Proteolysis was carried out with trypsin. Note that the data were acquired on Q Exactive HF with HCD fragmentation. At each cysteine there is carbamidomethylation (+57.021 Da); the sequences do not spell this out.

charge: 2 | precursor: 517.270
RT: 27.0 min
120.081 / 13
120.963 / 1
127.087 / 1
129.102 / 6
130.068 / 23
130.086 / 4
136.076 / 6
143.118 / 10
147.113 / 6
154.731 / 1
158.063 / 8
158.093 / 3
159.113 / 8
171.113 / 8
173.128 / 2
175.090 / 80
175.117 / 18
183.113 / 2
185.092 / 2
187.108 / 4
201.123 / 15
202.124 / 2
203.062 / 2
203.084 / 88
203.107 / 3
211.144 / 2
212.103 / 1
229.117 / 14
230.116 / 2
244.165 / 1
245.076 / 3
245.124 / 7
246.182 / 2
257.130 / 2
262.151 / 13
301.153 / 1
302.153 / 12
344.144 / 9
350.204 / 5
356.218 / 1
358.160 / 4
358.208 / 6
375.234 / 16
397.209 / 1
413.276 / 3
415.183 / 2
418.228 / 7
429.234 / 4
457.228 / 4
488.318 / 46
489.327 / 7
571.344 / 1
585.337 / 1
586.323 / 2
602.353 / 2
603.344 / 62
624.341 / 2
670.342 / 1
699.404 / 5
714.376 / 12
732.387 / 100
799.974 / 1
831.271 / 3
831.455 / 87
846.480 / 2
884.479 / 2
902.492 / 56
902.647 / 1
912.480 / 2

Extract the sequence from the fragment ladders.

The uncharged mass of the precursor at m/z 517.270 (2+) is 1032.525 Da.

Start at 19.018 (water plus a proton) and follow the y series from the C-terminus:
y1 175.117: +156.099 = R
y2 262.151: +87.034 = S
y3 375.234: +113.083 = L/I
y4 488.318: +113.084 = L/I
y5 603.344: +115.026 = D
y6 732.387: +129.043 = E
y7 831.455: +99.068 = V
y8 902.492: +71.037 = A
Going from the last y ion to the whole peptide (MH+): 131.04 = M

Here is the b series, read from the N-terminus and starting from a proton (1.007):
b2 203.084: +202.077 = a gap that fits A + M, or D + S, or T + T (order open)
b3 302.153: +99.069 = V

The matching peptide is MAVEDIISR; 1032.527 Da is its calculated mass. Note that the steps do not separate L from I.

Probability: 0.99
Interpreted peaks:
y1: 175.117
y2: 262.151
y3: 375.234
y4: 488.318
y5: 603.344
y6: 732.387
y7: 831.455
y8: 902.492
b2: 203.084
b3: 302.153
y1-NH3: 158.093
y2-NH3: 245.124
y3-NH3: 358.208
y5-H2O: 585.337
y5-NH3: 586.323
y6-H2O: 714.376
y8-H2O: 884.479
a2: 175.090
int AV-CO: 143.118
int AV: 171.113
int IS-CO: 173.128
int IS-H2O: 183.113
int IS: 201.123
int VE: 229.117
int ED: 245.076
int VED: 344.144
int EDI: 358.160
int AVED: 415.183
int DIIS: 429.234
int VEDI: 457.228
int IS isotope: 202.124